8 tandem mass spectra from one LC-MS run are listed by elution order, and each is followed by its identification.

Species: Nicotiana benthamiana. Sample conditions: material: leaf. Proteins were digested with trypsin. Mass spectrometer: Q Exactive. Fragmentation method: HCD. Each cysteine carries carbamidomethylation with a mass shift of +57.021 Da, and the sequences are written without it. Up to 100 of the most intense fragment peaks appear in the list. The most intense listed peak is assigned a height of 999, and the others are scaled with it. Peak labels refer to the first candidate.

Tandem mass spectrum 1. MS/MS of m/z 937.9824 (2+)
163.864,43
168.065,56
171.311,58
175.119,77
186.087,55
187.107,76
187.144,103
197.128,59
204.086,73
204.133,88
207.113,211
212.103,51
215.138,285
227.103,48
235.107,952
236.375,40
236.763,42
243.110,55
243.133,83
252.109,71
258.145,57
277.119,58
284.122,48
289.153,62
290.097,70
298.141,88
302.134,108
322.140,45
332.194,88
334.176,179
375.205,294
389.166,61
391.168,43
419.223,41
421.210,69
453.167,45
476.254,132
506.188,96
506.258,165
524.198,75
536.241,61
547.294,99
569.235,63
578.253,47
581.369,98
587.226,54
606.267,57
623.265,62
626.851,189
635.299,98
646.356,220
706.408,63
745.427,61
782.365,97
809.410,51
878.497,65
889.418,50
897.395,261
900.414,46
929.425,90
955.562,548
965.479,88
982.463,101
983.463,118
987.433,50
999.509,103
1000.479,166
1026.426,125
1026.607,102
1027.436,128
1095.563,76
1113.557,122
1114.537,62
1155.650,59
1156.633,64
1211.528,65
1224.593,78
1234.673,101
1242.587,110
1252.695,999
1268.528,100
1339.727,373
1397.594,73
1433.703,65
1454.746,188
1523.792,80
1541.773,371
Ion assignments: 375.205 -> y(3), 476.254 -> y(4), 547.294 -> y(5), 646.356 -> y(6), 745.427 -> y(7), 955.562 -> y(9), 1026.607 -> y(10), 1155.650 -> y(11), 1252.695 -> y(12), 626.851 -> y(12)²⁺, 1339.727 -> y(13), 1454.746 -> y(14), 1541.773 -> y(15), 235.107 -> b(2), 334.176 -> b(3), 421.210 -> b(4), 536.241 -> b(5), 623.265 -> b(6), 1234.673 -> y(12)-H2O, 1523.792 -> y(15)-H2O, 207.113 -> a(2), 187.107 -> int. VS, 227.103 -> int. PE, 258.145 -> int. AVS, 284.122 -> int. VSD-H2O, 290.097 -> int. SDS, 298.141 -> int. PEA, 302.134 -> int. VSD, 389.166 -> int. VSDS, 581.369 -> int. PLVVAT
Shortlist:
1. YAVSDSPEAPLVVATPMK 0.99
Formula: C84H135N19O27S | Monoisotopic mass: 1873.9496 Da

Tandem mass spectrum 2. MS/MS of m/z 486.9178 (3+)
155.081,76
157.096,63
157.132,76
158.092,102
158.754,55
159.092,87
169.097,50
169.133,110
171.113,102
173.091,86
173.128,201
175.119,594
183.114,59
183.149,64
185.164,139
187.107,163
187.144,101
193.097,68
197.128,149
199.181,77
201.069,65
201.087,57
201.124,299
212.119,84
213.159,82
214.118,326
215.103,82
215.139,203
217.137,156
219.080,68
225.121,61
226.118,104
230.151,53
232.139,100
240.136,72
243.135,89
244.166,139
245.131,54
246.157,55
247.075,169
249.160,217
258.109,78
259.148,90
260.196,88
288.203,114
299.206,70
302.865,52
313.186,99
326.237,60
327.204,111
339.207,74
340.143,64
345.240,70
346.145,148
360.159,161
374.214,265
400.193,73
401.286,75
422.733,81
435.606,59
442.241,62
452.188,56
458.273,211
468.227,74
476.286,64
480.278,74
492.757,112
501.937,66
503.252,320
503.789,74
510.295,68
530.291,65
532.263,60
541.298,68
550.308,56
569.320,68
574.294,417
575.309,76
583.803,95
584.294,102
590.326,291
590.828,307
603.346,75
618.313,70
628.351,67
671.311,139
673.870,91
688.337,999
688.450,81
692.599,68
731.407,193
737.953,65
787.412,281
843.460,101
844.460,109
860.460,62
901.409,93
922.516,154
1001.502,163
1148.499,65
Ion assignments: 175.119 -> y(1), 246.157 -> y(2), 374.214 -> y(3), 503.252 -> y(4), 574.294 -> y(5), 688.337 -> y(6), 787.412 -> y(7), 1001.502 -> y(9), 214.118 -> b(3), 327.204 -> b(4), 158.092 -> y(1)-NH3, 671.311 -> y(6)-NH3, 299.206 -> a(4), 313.186 -> int. VVN, 346.145 -> int. MDV, 360.159 -> int. IMD
Shortlist:
1. GGVIMDVVNAEQAR 0.99
Formula: C60H103N19O21S | Monoisotopic mass: 1457.7297 Da | From protein: pyridoxal 5'-phosphate synthase (glutamine hydrolyzing) (LOC104246086, A0A1U7YLK6)

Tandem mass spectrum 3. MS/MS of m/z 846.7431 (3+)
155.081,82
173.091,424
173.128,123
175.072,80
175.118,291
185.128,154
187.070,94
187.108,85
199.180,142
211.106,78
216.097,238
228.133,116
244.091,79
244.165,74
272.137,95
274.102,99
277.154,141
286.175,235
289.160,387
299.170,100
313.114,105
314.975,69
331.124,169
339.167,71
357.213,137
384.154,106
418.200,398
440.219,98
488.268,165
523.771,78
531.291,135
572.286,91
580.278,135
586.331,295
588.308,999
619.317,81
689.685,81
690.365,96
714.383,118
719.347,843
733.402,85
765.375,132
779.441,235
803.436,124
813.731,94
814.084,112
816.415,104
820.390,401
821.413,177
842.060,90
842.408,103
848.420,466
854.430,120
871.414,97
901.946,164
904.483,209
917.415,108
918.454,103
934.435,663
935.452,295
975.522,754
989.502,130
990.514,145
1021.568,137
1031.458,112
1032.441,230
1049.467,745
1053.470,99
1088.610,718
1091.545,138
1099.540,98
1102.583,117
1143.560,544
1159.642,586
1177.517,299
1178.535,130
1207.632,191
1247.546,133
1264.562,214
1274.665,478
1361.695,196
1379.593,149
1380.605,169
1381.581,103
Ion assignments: 175.118 -> y(1), 289.160 -> y(2), 418.200 -> y(3), 531.291 -> y(4), 588.308 -> y(5), 719.347 -> y(6), 820.390 -> y(7), 934.435 -> y(8), 1049.467 -> y(9), 1177.517 -> y(10), 1264.562 -> y(11), 1379.593 -> y(12), 173.091 -> b(2), 286.175 -> b(3), 357.213 -> b(4), 904.483 -> b(8), 975.522 -> b(9), 488.268 -> b(9)²⁺, 1088.610 -> b(10), 1159.642 -> b(11), 1274.665 -> b(12), 1361.695 -> b(13), 272.137 -> y(2)-NH3, 917.415 -> y(8)-NH3, 1031.458 -> y(9)-H2O, 1032.441 -> y(9)-NH3, 1247.546 -> y(11)-NH3, 155.081 -> b(2)-H2O, 185.128 -> int. AL, 187.070 -> int. DA, 216.097 -> int. SQ, 244.091 -> int. QD, 274.102 -> int. ADS, 313.114 -> int. DSQ-H2O, 331.124 -> int. DSQ, 1380.605 -> y(12)+i
Shortlist:
1. TALAIRYDALADSQDNTMGLENR 0.99
Formula: C105H172N32O39S | Monoisotopic mass: 2537.2180 Da

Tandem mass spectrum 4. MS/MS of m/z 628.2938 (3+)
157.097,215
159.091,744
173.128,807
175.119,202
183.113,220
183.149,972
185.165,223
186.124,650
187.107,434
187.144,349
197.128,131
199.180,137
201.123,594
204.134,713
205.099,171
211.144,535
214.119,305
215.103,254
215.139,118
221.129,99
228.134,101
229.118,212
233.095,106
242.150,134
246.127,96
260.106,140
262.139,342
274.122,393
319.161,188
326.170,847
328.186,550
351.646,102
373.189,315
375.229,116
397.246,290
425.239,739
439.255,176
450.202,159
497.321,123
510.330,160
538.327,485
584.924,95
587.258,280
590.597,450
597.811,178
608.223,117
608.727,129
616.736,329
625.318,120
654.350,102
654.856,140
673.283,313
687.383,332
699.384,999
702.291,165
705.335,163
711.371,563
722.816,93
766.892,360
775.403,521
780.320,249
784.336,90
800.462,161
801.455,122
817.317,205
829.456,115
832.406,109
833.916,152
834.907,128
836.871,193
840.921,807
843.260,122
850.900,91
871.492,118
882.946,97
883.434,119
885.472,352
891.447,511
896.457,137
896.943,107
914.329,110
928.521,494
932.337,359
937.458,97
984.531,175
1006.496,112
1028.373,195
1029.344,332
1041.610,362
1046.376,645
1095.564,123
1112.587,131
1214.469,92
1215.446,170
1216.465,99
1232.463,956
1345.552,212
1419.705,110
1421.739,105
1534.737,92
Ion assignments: 204.134 -> y(2), 319.161 -> y(3), 450.202 -> y(4), 587.258 -> y(5), 702.291 -> y(6), 351.646 -> y(6)²⁺, 817.317 -> y(7), 932.337 -> y(8), 1046.376 -> y(9), 1232.463 -> y(10), 616.736 -> y(10)²⁺, 1345.552 -> y(11), 673.283 -> y(11)²⁺, 722.816 -> y(12)²⁺, 780.320 -> y(13)²⁺, 836.871 -> y(14)²⁺, 590.597 -> y(15)³⁺, 211.144 -> b(2), 439.255 -> b(4), 538.327 -> b(5), 186.124 -> y(2)-H2O, 187.107 -> y(2)-NH3, 914.329 -> y(8)-H2O, 1028.373 -> y(9)-H2O, 1029.344 -> y(9)-NH3, 1214.469 -> y(10)-H2O, 1215.446 -> y(10)-NH3, 608.223 -> y(10)-NH3²⁺, 183.149 -> a(2), 510.330 -> a(5), 326.170 -> int. PLD, 328.186 -> int. LDV, 425.239 -> int. PLDV, 159.091 -> immonium W, 608.727 -> y(10)-NH3²⁺+i
Shortlist:
1. IPLDVIWNDDDHMDGK 0.99
Formula: C82H123N21O28S | Monoisotopic mass: 1881.8567 Da

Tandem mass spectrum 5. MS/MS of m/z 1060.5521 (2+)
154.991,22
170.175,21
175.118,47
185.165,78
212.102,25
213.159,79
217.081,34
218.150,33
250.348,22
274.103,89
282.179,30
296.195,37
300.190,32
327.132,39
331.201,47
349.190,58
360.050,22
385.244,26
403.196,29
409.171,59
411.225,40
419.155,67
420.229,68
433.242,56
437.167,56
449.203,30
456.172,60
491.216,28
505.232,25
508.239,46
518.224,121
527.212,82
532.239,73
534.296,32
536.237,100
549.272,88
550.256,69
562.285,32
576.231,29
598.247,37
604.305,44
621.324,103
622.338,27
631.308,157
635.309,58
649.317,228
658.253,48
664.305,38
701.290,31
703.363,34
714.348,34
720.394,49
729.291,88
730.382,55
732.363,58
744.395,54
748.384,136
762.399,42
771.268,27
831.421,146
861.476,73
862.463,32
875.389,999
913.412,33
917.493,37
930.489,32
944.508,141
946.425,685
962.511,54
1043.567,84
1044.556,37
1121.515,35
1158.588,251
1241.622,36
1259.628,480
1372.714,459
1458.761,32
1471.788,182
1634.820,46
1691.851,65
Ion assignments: 218.150 -> y(2), 349.190 -> y(3), 420.229 -> y(4), 549.272 -> y(5), 664.305 -> y(6), 875.389 -> y(8), 946.425 -> y(9), 1158.588 -> y(11), 1259.628 -> y(12), 1372.714 -> y(13), 1471.788 -> y(14), 1634.820 -> y(15), 1691.851 -> y(16), 213.159 -> b(2), 300.190 -> b(3), 649.317 -> b(6), 748.384 -> b(7), 861.476 -> b(8), 962.511 -> b(9), 403.196 -> y(4)-NH3, 532.239 -> y(5)-NH3, 1241.622 -> y(12)-H2O, 621.324 -> y(12)-H2O²⁺, 282.179 -> b(3)-H2O, 411.225 -> b(4)-H2O, 631.308 -> b(6)-H2O, 730.382 -> b(7)-H2O, 944.508 -> b(9)-H2O, 1043.567 -> b(10)-H2O, 185.165 -> a(2), 720.394 -> a(7), 212.102 -> int. PN, 217.081 -> int. SE, 274.103 -> int. SEG, 385.244 -> int. TVLA, 433.242 -> int. GYVL, 437.167 -> int. SEGY, 449.203 -> int. EGYV, 456.172 -> int. PNDE, 527.212 -> int. PNDEA, 658.253 -> int. PNDEAM
Shortlist:
1. LVSEGYVLTVLAPNDEAMAK 0.99
Formula: C94H154N22O31S | Monoisotopic mass: 2119.0871 Da

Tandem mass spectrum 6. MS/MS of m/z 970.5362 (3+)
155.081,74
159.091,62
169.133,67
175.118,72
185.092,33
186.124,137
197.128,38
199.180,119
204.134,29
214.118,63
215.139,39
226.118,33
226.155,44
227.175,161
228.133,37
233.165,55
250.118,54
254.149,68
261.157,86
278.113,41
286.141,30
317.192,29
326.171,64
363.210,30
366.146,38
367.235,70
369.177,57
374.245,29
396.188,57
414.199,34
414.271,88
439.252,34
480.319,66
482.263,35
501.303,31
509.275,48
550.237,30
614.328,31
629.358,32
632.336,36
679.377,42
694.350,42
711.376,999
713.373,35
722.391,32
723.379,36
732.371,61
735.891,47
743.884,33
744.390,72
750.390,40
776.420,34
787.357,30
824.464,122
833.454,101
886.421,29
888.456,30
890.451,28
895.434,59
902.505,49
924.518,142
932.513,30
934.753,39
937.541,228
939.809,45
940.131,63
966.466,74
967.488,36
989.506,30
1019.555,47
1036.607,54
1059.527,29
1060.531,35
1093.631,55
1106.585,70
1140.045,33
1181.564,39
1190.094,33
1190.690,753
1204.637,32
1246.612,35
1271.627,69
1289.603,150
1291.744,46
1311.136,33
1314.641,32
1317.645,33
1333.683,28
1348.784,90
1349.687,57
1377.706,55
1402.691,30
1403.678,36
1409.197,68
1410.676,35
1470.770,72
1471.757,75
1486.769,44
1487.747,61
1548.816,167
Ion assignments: 204.134 -> y(2), 414.271 -> y(4), 501.303 -> y(5), 629.358 -> y(7), 776.420 -> y(8), 833.454 -> y(9), 932.513 -> y(10), 1019.555 -> y(11), 1106.585 -> y(12), 888.456 -> y(19)²⁺, 185.092 -> b(2), 414.199 -> b(4), 924.518 -> b(8), 902.505 -> b(17)²⁺, 186.124 -> y(2)-H2O, 1486.769 -> y(16)-NH3, 396.188 -> b(4)-H2O, 509.275 -> b(5)-H2O
Shortlist:
1. [Acetyl]-AAQTLQLRPLGNTGLNLSSVGFGASPLGK 0.90
Formula: C128H213N37O40 | Monoisotopic mass: 2908.5771 Da

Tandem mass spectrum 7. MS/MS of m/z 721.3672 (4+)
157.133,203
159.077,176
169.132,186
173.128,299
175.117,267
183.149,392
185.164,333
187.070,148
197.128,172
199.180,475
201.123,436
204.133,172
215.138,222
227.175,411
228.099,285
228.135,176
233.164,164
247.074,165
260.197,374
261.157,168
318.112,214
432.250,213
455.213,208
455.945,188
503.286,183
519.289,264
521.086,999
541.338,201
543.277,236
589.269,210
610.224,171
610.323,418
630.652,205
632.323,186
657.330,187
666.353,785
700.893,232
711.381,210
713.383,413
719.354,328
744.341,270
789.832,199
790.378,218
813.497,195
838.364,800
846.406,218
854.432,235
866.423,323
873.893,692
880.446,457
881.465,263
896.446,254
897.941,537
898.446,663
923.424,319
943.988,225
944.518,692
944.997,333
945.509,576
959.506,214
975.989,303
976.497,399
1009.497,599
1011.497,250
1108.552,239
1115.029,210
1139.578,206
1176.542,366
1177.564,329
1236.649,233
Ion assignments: 260.197 -> y(2), 432.250 -> y(4), 503.286 -> y(5), 632.323 -> y(6), 719.354 -> y(7), 866.423 -> y(8), 1108.552 -> y(10), 1236.649 -> y(11), 854.432 -> y(15)²⁺, 897.941 -> y(16)²⁺, 975.989 -> y(18)²⁺, 1115.029 -> y(20)²⁺, 227.175 -> b(2), 541.338 -> b(5), 610.323 -> y(11)-NH3²⁺, 666.353 -> y(12)-H2O²⁺, 943.988 -> b(17)-NH3²⁺, 199.180 -> a(2), 898.446 -> y(16)²⁺+i, 976.497 -> y(18)²⁺+i
Shortlist:
1. LLISNLDYGVSNEDIKELFSEAGDIK 0.90
Formula: C128H204N30O45 | Monoisotopic mass: 2881.4597 Da

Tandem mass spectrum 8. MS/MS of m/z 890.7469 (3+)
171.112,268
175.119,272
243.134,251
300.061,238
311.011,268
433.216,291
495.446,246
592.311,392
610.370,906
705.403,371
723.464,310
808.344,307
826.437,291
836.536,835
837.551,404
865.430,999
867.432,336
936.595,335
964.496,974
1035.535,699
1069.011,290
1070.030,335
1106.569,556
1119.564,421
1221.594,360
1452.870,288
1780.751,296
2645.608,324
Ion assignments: 592.311 -> y(5), 705.403 -> y(6), 865.430 -> y(7), 433.216 -> y(7)²⁺, 964.496 -> y(8), 1035.535 -> y(9), 1106.569 -> y(10), 1221.594 -> y(11), 867.432 -> y(16)²⁺, 808.344 -> b(7), 171.112 -> int. AV, 243.134 -> int. IE
Shortlist:
1. SSCCSLIENLADVDAAVCLCTAIK 0.90
Formula: C108H184N30O40S4 | Monoisotopic mass: 2669.2169 Da